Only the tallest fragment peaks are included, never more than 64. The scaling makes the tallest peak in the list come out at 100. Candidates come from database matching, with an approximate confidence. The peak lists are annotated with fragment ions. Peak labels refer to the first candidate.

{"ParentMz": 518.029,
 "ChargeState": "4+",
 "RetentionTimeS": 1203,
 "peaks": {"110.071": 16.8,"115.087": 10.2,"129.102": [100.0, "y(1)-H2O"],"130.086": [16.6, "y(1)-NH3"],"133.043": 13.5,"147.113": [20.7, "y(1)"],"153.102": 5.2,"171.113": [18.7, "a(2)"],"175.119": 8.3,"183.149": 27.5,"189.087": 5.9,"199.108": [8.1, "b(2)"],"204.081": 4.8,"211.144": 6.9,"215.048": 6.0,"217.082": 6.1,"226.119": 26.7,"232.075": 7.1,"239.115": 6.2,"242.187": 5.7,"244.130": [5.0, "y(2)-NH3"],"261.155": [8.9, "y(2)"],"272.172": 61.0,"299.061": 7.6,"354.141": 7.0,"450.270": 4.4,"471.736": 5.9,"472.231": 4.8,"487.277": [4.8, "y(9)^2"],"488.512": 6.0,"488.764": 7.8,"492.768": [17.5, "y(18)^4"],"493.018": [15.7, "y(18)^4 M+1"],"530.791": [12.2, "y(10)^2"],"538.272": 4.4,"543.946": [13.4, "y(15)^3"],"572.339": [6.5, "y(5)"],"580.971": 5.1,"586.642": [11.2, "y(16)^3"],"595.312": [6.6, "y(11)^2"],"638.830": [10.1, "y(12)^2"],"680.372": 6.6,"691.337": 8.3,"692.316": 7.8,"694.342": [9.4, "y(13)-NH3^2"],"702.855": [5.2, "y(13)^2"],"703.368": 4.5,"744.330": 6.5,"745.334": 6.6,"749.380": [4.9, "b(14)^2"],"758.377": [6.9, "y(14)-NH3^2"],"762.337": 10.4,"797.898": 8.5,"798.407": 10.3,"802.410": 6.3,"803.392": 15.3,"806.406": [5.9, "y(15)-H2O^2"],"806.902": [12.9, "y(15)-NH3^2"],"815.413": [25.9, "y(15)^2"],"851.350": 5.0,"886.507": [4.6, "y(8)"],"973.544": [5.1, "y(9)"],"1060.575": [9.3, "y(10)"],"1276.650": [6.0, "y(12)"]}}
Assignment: TPIKPQQSESSASRPTLNK (prob. 99%)
Mods: none; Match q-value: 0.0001; Protein: HEAT repeat-containing protein 6 (HEATR6, Q6AI08); Protein positions: 297-315; Neutral mass: 2068.087 Da; Residues whose order the peaks leave open: P5-Q6, A12-R14, P15-L17

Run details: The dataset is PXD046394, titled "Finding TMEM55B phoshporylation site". The sample material stems from Homo sapiens. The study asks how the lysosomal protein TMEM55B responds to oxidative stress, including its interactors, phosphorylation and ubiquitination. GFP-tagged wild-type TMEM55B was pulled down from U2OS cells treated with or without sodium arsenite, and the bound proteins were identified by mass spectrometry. Digestion was done with trypsin. The instrument was Orbitrap Fusion Lumos, and the fragmentation method was HCD.